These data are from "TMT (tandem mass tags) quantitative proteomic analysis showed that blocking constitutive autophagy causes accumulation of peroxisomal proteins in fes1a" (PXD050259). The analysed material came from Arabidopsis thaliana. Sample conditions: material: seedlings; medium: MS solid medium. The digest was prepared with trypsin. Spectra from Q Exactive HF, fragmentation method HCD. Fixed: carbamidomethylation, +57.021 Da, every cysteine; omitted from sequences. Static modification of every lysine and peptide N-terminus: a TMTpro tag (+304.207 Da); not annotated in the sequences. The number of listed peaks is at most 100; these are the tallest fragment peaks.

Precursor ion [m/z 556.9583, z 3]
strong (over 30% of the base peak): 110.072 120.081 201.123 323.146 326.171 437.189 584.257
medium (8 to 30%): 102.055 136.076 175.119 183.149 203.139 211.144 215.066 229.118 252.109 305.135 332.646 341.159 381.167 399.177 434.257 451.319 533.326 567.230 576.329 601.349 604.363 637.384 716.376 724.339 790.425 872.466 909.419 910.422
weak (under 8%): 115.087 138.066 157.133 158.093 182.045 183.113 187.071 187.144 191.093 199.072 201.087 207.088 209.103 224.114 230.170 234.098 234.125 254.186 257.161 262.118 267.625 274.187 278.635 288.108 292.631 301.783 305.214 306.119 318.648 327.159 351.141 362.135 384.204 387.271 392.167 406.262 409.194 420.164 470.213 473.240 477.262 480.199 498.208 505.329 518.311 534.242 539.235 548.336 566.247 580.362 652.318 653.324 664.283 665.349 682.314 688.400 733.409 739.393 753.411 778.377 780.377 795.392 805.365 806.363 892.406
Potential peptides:
- EVAEGVDM[Oxidation]MIVR - 85%
Precursor mass error: -1.0 ppm; Observed mass: 1667.853 Da
Interpreted peaks: 175.119 -> y1 | 274.187 -> y2 | 387.271 -> y3 | 518.311 -> y4 | 665.349 -> y5 | 780.377 -> y6 | 434.257 -> b1 | 533.326 -> b2 | 604.363 -> b3 | 733.409 -> b4 | 790.425 -> b5 | 158.093 -> y1-NH3 | 257.161 -> y2-NH3 | 601.349 -> y5-CH4SO | 716.376 -> y6-CH4SO | 872.466 -> y8-CH4SO | 406.262 -> a1 | 505.329 -> a2 | 102.055 -> E immonium | 305.214 -> intact tag